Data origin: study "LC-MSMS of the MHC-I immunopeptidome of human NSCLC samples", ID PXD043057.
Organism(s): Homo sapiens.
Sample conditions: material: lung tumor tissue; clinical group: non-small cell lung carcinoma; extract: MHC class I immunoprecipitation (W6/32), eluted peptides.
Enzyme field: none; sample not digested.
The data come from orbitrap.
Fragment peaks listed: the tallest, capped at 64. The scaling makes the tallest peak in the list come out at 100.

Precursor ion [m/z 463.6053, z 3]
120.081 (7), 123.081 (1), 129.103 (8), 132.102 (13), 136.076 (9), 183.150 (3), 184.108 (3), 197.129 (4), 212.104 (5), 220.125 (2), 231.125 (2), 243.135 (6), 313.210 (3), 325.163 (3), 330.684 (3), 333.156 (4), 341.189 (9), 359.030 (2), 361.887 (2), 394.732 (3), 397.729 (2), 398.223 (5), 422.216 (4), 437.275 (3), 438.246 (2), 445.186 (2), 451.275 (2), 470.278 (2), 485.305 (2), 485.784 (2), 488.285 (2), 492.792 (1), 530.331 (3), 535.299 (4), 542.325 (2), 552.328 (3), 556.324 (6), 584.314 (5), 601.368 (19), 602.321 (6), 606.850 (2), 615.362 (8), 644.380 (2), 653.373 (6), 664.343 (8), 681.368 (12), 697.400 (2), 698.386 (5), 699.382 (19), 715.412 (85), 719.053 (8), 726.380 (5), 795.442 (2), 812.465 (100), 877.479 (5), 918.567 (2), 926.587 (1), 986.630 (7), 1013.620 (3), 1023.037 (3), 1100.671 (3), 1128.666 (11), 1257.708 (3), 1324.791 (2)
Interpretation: RPSYRKILNEL
Match confidence: 0.90
Mass error: +0.4 ppm
Bond coverage: 5 of 10
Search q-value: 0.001
From protein: cAMP-responsive element modulator (CREM, Q03060)
Protein positions: 118-128
Species: Homo sapiens
Precursor neutral mass: 1387.794 Da
Peak assignments: y1 at 132.10; immonium Y at 136.08; y2-H2O at 243.14; b5++ at 330.68; b6++ at 394.73; b7++ at 451.28; b9-NH3++ at 556.32; a9 at 1100.67; b9 at 1128.67; b10 at 1257.71